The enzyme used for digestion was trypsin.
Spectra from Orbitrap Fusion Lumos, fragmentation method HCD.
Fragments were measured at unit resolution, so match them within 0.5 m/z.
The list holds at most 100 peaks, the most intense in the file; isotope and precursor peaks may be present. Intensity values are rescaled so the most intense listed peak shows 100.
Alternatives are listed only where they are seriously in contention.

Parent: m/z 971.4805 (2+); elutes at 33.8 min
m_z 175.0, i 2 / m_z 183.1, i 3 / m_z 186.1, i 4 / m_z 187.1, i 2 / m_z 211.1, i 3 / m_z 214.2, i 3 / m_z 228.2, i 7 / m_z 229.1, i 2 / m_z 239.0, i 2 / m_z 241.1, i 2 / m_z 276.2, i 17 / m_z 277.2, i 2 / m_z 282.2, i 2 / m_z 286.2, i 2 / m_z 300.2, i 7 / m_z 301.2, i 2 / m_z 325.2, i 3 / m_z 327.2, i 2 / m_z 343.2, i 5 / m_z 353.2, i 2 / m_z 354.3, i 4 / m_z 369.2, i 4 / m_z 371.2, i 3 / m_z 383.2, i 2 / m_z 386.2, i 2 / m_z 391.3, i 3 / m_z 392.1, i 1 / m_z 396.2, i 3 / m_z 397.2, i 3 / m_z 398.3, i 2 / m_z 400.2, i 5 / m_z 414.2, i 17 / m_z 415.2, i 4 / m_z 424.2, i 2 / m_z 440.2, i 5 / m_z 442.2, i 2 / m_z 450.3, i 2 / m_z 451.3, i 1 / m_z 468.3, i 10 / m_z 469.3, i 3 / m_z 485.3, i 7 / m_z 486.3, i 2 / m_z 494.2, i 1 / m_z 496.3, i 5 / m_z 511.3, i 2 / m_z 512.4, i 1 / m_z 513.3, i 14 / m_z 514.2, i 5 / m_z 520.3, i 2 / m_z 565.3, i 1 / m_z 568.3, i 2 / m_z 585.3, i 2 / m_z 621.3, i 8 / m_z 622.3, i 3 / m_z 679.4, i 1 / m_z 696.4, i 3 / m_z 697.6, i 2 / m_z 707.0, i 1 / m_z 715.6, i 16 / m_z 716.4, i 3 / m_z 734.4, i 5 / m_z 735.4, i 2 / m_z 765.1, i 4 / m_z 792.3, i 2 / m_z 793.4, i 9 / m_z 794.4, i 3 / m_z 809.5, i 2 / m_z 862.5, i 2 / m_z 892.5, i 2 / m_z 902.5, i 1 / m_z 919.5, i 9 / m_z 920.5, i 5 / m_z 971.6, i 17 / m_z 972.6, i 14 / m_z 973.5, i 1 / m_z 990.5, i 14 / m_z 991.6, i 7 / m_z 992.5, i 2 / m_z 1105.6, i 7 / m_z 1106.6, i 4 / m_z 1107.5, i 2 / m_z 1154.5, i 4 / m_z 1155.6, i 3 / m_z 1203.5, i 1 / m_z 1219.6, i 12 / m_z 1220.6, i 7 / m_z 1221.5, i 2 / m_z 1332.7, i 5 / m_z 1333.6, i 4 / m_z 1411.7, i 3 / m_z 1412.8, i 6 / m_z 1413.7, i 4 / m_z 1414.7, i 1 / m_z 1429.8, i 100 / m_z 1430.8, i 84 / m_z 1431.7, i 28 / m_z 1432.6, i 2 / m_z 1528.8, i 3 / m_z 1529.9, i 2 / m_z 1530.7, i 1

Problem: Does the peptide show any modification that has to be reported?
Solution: No reportable modification.

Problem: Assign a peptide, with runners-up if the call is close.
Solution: ADLNVPLNDAGQITEDTR 99%

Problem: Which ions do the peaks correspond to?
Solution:
ion	m/z
y2	276.2
b3	300.2
a4	386.2
y3	391.3
b4-H2O	396.2
b4	414.2
b4 iso1	415.2
a5	485.3
b5-NH3	496.3
b5	513.3
b5 iso1	514.2
y4	520.3
y5	621.3
y5 iso1	622.3
y13++	715.6
y6	734.4
y6 iso1	735.4
y8	919.5
y8 iso1	920.5
y9	990.5
y9 iso1	991.6
y10	1105.6
y10 iso1	1106.6
y11	1219.6
y11 iso1	1220.6
y12	1332.7
y12 iso1	1333.6
y13-H2O	1411.7
y13-NH3	1412.8
y13-NH3 iso1	1413.7
y13	1429.8
y13 iso1	1430.8
y14	1528.8
y14 iso1	1529.9